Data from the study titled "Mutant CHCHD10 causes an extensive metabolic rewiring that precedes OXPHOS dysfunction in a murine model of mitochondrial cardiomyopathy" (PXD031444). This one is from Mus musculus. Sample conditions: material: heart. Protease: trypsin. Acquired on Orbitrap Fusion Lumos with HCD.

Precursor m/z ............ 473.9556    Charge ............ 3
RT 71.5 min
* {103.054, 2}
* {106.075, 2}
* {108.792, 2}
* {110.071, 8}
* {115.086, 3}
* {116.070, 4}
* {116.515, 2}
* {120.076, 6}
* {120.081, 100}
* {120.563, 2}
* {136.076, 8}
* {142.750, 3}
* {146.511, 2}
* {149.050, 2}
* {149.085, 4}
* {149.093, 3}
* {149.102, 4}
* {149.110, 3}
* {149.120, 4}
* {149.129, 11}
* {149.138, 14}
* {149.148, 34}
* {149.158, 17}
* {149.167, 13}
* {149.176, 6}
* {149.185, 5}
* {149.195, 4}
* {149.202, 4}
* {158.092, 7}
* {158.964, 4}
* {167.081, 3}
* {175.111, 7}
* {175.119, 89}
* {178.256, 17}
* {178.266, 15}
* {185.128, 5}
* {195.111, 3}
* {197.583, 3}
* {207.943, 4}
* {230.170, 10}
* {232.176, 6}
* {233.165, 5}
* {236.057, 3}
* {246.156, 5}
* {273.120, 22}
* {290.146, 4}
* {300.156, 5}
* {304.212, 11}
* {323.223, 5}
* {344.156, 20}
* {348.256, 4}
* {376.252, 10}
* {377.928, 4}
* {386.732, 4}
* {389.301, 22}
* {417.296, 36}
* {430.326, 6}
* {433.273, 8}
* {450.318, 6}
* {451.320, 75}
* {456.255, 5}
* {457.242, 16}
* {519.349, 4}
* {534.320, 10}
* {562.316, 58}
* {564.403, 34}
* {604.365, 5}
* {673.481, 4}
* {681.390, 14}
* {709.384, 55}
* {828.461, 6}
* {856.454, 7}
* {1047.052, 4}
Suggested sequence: (tmtpro)-AGEFFLK(tmtpro) 95%
PTMs: a TMTpro tag on the N-terminus and a TMTpro tag on K7; Molecular formula: C56[13C]14H108N10[15N]4O16; Calculated monoisotopic mass: 1418.8419 Da; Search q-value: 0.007; From protein: Lipoyl synthase, mitochondrial (Lias, Q99M04); Protein's organism: Mus musculus; Precursor neutral mass: 1418.845 Da
Assignments:
120.08: imm. F
348.26: a1
376.25: b1
433.27: b2
451.32: y1
534.32: a3
562.32: b3
564.40: y2
681.39: a4
709.38: b4
828.46: a5
856.45: b5